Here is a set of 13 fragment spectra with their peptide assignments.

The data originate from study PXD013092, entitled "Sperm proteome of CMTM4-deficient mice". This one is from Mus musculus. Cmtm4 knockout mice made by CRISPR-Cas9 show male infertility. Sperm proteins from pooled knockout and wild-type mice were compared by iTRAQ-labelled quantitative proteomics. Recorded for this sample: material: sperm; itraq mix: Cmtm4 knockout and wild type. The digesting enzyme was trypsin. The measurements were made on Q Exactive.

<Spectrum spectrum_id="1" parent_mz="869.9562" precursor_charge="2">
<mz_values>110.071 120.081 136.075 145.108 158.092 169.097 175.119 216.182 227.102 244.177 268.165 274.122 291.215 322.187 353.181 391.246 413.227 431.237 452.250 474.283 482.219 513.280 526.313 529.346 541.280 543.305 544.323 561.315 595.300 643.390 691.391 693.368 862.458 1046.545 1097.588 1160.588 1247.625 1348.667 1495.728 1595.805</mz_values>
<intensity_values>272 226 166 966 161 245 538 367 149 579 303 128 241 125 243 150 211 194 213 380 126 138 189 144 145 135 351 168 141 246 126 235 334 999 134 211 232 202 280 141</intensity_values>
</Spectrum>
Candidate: (itraq4)-VFTSNPSPAVLC(cam)FR
Match confidence: 0.99
Molecular formula: C76[13C]3H123N20[15N]O21S
Calculated mass: 1737.8994 Da
Backbone bonds with an ion: 10 of 13
Peak identities: 1046.545 y9, 145.108 tag ion, 244.177 b1, 175.119 y1, 474.283 b3-H2O, 216.182 a1, 862.458 y7, 268.165 int PAV, 1495.728 y13, 169.097 int PA, 353.181 int PSPA, 693.368 b5, 1247.625 y11, 120.081 imm(F), 452.250 int PSPAV, 1160.588 y10, 1348.667 y12, 561.315 b4-H2O, 158.092 y1-NH3, 391.246 b2, 541.280 int PAVLC(cam), 595.300 y4, 274.122 int LC(cam), 482.219 y3, 322.187 y2

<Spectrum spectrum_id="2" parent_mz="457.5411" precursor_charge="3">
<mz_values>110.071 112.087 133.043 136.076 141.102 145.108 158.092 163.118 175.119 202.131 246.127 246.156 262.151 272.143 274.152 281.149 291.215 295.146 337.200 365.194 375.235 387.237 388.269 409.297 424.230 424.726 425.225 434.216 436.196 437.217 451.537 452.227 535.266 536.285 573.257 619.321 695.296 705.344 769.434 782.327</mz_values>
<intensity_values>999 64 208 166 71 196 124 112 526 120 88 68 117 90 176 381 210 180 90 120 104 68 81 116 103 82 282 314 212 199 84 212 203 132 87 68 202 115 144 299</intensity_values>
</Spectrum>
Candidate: (itraq4)-GYSHSC(cam)C(cam)LSR
Match confidence: 0.99
Molecular formula: C52[13C]3H87N18[15N]O18S2
Calculated mass: 1369.5989 Da
Backbone bonds with an ion: 9 of 9
Peak identities: 110.071 imm(H), 175.119 y1, 434.216 b3-H2O, 782.327 y6, 452.227 b3, 133.043 imm(C(cam)), 535.266 y4, 695.296 y5, 145.108 tag ion, 295.146 b4²⁺, 136.076 imm(Y), 158.092 y1-NH3, 365.194 b2, 202.131 b1, 262.151 y2, 375.235 y3, 424.230 a3, 337.200 a2, 451.537 parent-H2O³⁺, 112.087 imm(R-NH3)

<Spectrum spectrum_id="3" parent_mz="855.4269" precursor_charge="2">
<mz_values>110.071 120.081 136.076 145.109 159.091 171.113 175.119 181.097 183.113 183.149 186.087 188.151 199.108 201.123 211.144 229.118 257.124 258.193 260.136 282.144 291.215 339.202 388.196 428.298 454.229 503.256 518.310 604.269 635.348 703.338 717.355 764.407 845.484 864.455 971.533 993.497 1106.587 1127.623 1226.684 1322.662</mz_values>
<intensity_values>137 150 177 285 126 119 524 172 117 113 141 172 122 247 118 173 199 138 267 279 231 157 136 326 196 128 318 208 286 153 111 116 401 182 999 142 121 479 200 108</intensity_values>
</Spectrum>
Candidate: (itraq4)-DQSELETFIGEAAR
Match confidence: 0.99
Molecular formula: C70[13C]3H116N19[15N]O27
Calculated mass: 1708.8390 Da
Backbone bonds with an ion: 7 of 13
Peak identities: 175.119 y1, 145.109 tag ion, 260.136 b1, 604.269 b4, 864.455 y8, 120.081 imm(F), 993.497 y9, 388.196 b2, 503.256 y5, 1106.587 y10, 717.355 b5, 1322.662 y12

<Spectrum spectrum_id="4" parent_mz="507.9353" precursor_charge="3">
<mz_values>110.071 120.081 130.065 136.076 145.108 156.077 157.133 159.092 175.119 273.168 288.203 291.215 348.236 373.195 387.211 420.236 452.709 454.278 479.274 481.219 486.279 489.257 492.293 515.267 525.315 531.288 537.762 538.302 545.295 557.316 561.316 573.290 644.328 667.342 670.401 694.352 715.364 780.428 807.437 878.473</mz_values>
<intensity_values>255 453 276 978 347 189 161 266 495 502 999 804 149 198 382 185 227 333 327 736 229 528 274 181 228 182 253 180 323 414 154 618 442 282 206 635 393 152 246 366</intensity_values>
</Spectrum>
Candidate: (itraq4)-AGNWAAIYQDIR
Match confidence: 0.99
Molecular formula: C66[13C]3H104N19[15N]O19
Calculated mass: 1520.7858 Da
Backbone bonds with an ion: 9 of 11
Peak identities: 288.203 y2, 136.076 imm(Y), 694.352 y5, 573.290 b4, 273.168 b2, 175.119 y1, 644.328 b5, 715.364 b6, 387.211 b3, 878.473 y7, 145.108 tag ion, 545.295 a4, 159.092 imm(W), 807.437 y6, 531.288 y4

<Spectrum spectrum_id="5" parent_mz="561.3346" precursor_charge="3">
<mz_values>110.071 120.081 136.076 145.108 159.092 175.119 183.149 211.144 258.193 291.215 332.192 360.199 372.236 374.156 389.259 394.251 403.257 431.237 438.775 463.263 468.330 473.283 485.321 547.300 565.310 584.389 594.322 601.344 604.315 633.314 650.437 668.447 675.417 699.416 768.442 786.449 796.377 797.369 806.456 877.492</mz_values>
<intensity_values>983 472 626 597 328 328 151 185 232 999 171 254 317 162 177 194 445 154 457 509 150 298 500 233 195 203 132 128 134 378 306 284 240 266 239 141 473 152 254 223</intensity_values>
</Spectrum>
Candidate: (itraq4)-IPIISHAMLVGDK(itraq4)
Match confidence: 0.99
Molecular formula: C71[13C]6H132N18[15N]2O19S
Calculated mass: 1680.9840 Da
Backbone bonds with an ion: 8 of 12
Peak identities: 291.215 y1, 110.071 imm(H), 145.108 tag ion, 463.263 y3, 438.775 b7²⁺, 403.257 b6²⁺, 650.437 b5-H2O, 668.447 b5, 806.456 y6, 675.417 y5, 258.193 b1, 877.492 y7, 394.251 b6-H2O²⁺, 211.144 int PI, 183.149 int PI-CO, 468.330 b3

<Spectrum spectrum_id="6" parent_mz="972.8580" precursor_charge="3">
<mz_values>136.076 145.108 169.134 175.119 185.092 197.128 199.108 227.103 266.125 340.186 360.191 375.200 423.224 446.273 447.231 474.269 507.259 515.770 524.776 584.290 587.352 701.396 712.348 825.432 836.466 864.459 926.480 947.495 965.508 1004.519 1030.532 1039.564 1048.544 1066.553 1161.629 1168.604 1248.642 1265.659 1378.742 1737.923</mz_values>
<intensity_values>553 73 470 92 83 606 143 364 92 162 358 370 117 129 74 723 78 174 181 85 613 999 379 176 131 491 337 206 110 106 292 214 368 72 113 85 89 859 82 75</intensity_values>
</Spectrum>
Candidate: (itraq4)-TEVLNYTTIPVYLPEITIGAHQGSR
Match confidence: 0.99
Molecular formula: C129[13C]3H210N33[15N]O40
Calculated mass: 2915.5515 Da
Backbone bonds with an ion: 18 of 24
Peak identities: 701.396 b5, 1265.659 y12, 474.269 b3, 587.352 b4, 197.128 int PV, 136.076 imm(Y), 864.459 b6, 169.134 int PV-CO, 712.348 y7, 375.200 b2, 1048.544 b8-H2O, 227.103 int PE, 360.191 int PVY, 926.480 y9, 1039.564 y10, 947.495 b7-H2O, 825.432 y8, 340.186 int LPE, 199.108 int PE-CO, 836.466 a6, 446.273 a3, 1161.629 b9-H2O, 965.508 b7, 175.119 y1, 266.125 int HQ, 1248.642 y12-NH3, 584.290 y5, 1168.604 y11, 1378.742 y13, 1737.923 y16, 447.231 y4, 145.108 tag ion, 1066.553 b8

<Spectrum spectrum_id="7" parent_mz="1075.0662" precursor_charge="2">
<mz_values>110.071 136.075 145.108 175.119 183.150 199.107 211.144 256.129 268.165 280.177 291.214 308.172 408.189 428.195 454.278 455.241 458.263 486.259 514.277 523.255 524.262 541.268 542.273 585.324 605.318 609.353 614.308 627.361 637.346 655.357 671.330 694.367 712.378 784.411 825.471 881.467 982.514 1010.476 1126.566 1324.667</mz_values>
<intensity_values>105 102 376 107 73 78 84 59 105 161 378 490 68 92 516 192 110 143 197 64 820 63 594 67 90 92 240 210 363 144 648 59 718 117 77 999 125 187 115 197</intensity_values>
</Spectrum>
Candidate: (itraq4)-YFSLGLPTGSTPLGC(cam)YK(itraq4)
Match confidence: 0.99
Molecular formula: C94[13C]6H153N21[15N]2O27S
Calculated mass: 2148.1169 Da
Backbone bonds with an ion: 14 of 16
Peak identities: 881.467 y6, 524.262 b3-H2O, 712.378 b5, 671.330 y4, 542.273 b3, 454.278 y2, 308.172 b1, 291.214 y1, 145.108 tag ion, 637.346 b4-H2O, 614.308 y3, 627.361 a4, 1324.667 y11, 514.277 a3, 455.241 b2, 280.177 a1, 655.357 b4, 982.514 y7, 784.411 y5, 1126.566 y9, 268.165 int GLP, 136.075 imm(Y), 428.195 int PLGC(cam), 211.144 int LP, 199.107 int PT, 183.150 int LP-CO, 256.129 int PTG, 694.367 b5-H2O

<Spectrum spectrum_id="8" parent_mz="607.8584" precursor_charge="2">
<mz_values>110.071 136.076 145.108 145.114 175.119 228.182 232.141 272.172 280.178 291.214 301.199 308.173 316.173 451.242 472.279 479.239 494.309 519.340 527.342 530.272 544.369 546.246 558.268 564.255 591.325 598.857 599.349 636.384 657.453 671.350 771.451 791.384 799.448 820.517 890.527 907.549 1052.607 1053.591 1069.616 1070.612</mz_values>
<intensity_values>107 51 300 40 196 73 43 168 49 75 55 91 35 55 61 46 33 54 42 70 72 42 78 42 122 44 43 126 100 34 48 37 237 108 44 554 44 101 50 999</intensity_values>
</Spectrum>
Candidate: (itraq4)-YSYLK(itraq4)PR
Match confidence: 0.99
Molecular formula: C52[13C]6H91N13[15N]2O13
Calculated mass: 1213.7063 Da
Backbone bonds with an ion: 6 of 6
Peak identities: 907.549 y6, 145.108 tag ion, 175.119 y1, 272.172 y2, 636.384 int SYLK(itraq4), 820.517 y5, 657.453 y4, 308.173 b1, 558.268 b3, 544.369 y3, 530.272 a3, 472.279 b5²⁺, 136.076 imm(Y), 280.178 a1, 890.527 y6-NH3, 598.857 parent-H2O²⁺, 599.349 parent-NH3²⁺, 527.342 y3-NH3, 671.350 b4

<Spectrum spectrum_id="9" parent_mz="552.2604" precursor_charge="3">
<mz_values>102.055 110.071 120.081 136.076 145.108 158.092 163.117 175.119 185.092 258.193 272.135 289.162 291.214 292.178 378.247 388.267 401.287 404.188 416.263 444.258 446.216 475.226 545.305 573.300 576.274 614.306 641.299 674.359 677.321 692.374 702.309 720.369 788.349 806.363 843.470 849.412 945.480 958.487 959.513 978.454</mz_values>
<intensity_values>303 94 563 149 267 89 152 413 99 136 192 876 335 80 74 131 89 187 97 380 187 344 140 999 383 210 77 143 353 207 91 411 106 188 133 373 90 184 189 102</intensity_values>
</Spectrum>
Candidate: (itraq4)-LGEEFEETTADNR
Match confidence: 0.99
Molecular formula: C66[13C]3H107N18[15N]O28
Calculated mass: 1653.7604 Da
Backbone bonds with an ion: 11 of 12
Peak identities: 573.300 b4, 289.162 y2, 120.081 imm(F), 175.119 y1, 720.369 b5, 576.274 y5, 444.258 b3, 849.412 b6, 677.321 y6, 475.226 y4, 102.055 imm(E), 145.108 tag ion, 692.374 a5, 272.135 y2-NH3, 806.363 y7, 404.188 y3, 545.305 a4, 258.193 b1, 788.349 y7-H2O, 978.454 b7, 416.263 a3, 158.092 y1-NH3

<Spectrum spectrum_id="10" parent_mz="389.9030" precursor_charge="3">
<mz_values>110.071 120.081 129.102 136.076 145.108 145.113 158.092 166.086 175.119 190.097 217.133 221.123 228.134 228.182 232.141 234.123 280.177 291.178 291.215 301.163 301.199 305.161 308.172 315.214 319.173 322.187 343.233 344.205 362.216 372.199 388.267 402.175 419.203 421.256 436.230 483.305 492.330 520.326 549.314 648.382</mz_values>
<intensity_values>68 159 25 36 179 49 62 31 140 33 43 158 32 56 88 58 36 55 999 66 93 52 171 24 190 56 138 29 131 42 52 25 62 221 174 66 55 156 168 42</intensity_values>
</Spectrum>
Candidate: (itraq4)-YLVVLNFR
Match confidence: 0.99
Molecular formula: C54[13C]3H90N13[15N]O12
Calculated mass: 1166.6934 Da
Backbone bonds with an ion: 7 of 7
Peak identities: 421.256 b2, 145.108 tag ion, 436.230 y3, 308.172 b1, 549.314 y4, 120.081 imm(F), 520.326 b3, 175.119 y1, 419.203 y3-NH3, 158.092 y1-NH3, 322.187 y2, 492.330 a3, 305.161 y2-NH3, 648.382 y5, 280.177 a1, 136.076 imm(Y)

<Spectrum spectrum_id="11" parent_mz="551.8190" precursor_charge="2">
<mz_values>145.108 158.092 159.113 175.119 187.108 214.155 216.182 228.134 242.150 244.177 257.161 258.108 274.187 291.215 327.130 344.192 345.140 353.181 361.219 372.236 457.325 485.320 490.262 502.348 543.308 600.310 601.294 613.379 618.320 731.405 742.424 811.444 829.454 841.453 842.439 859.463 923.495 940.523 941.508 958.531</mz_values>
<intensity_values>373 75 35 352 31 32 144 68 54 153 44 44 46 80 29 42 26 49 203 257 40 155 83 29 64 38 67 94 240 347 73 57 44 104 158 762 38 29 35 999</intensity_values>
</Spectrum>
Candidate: (itraq4)-VQIQESVR
Match confidence: 0.99
Molecular formula: C44[13C]3H83N14[15N]O15
Calculated mass: 1101.6264 Da
Backbone bonds with an ion: 7 of 7
Peak identities: 859.463 y7, 145.108 tag ion, 175.119 y1, 731.405 y6, 372.236 b2, 618.320 y5, 361.219 y3, 842.439 y7-NH3, 485.320 b3, 244.177 b1, 216.182 a1, 841.453 y7-H2O, 613.379 b4, 490.262 y4, 158.092 y1-NH3, 742.424 b5, 601.294 y5-NH3, 543.308 parent-NH3²⁺, 811.444 b6-H2O, 242.150 int QI, 274.187 y2, 257.161 y2-NH3, 258.108 int QE, 829.454 b6, 344.192 y3-NH3, 457.325 a3, 600.310 y5-H2O, 159.113 int SV-CO, 214.155 int QI-CO, 187.108 int SV, 327.130 int QES-H2O, 345.140 int QES

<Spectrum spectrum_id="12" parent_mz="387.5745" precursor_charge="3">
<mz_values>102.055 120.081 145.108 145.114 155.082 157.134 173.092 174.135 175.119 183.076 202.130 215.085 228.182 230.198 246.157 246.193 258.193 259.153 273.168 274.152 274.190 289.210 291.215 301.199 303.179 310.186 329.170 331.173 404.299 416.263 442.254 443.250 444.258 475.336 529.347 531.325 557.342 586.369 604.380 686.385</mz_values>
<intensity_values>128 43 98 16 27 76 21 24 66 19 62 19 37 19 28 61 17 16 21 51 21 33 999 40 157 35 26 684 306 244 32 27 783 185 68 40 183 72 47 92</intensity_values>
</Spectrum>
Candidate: (itraq4)-GELLEAIK(itraq4)
Match confidence: 0.99
Molecular formula: C47[13C]6H93N11[15N]2O15
Calculated mass: 1159.7056 Da
Backbone bonds with an ion: 7 of 7
Peak identities: 291.215 y1, 444.258 b3, 331.173 b2, 404.299 y2, 416.263 a3, 475.336 y3, 557.342 b4, 303.179 a2, 102.055 imm(E), 145.108 tag ion, 686.385 b5, 586.369 y4-H2O, 529.347 a4, 202.130 b1, 604.380 y4, 174.135 a1, 274.190 y1-NH3

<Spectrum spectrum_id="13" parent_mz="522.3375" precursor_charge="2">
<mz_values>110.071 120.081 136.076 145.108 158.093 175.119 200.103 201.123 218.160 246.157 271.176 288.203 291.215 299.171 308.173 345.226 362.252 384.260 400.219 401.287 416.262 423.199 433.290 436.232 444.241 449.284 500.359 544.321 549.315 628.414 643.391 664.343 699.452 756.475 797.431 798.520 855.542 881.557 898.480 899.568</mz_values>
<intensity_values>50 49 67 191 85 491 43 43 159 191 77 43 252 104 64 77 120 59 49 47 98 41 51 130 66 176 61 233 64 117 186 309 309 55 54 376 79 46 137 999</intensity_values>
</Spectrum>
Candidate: (itraq4)-TVAQVLIR
Match confidence: 0.99
Molecular formula: C44[13C]3H86N13[15N]O12
Calculated mass: 1042.6621 Da
Backbone bonds with an ion: 7 of 7
Peak identities: 175.119 y1, 798.520 y7, 699.452 y6, 544.321 b4, 145.108 tag ion, 246.157 b1, 643.391 b5, 218.160 a1, 628.414 y5, 299.171 int VAQ, 416.262 b3, 158.093 y1-NH3, 271.176 y2-NH3, 345.226 b2, 500.359 y4, 384.260 y3-NH3, 756.475 b6, 401.287 y3, 288.203 y2, 200.103 int AQ